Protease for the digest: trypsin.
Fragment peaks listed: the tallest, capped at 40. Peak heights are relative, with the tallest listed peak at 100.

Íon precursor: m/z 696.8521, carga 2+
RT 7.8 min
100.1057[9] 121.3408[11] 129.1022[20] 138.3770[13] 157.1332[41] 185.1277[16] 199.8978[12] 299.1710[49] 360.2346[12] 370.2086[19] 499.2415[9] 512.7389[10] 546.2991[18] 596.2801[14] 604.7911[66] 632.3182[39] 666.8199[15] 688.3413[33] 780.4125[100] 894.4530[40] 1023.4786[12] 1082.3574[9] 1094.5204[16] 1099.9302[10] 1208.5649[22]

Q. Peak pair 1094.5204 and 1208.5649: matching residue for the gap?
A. The residue mass of asparagine (N) is 114.0429, which matches the gap of 114.0445.

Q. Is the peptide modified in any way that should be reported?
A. No.

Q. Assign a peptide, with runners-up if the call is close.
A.
1) AINAENPHGEKGR | 99%

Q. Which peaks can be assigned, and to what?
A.
y7: 780.4125
y11++: 604.7911
b3: 299.1710
a2: 157.1332
y8: 894.4530
parent-NH3++: 688.3413
y11: 1208.5649
b4: 370.2086
y5: 546.2991
y10: 1094.5204
b2: 185.1277
y11-NH3++: 596.2801
y3: 360.2346